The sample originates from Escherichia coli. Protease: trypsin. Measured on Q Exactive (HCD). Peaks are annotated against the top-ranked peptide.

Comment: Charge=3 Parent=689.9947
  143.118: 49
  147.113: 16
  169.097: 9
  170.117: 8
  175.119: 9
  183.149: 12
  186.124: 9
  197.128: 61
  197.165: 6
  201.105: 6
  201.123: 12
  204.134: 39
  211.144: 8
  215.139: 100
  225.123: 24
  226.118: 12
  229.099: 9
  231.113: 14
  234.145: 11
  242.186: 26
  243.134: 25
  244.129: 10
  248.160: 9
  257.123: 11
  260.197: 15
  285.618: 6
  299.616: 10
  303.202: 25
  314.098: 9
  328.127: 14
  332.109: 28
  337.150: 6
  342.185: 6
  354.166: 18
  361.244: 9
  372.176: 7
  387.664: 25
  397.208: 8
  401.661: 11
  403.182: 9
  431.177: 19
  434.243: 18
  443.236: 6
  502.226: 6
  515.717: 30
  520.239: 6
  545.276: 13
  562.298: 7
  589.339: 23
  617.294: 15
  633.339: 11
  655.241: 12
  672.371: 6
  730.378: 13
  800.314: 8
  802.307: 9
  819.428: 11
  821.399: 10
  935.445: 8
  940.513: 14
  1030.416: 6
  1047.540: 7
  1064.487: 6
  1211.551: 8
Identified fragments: y1+ +K[Carbamidomethyl] 204.134 | y2+ +V 303.202 | y3+ +M 434.243 | y4+ +Q 562.298 | y5+ +A 633.339 | y7+ +MG 821.399 | y8+ +N 935.445 | y9+ +E 1064.487 | y10+ +F 1211.551 | b2+ +EI 243.134 | b3+ +E 372.176 | y1-H2O+ 186.124 | y4-NH3+ 545.276 | b2-H2O+ 225.123 | b3-H2O+ 354.166 | a2+ 215.139 | internal-GAQ 257.123 | internal-EDKF 520.239
Proposed peptide: EIELEDKFENMGAQMVK[Carbamidomethyl] - moderate
Neutral mass: 2066.962 Da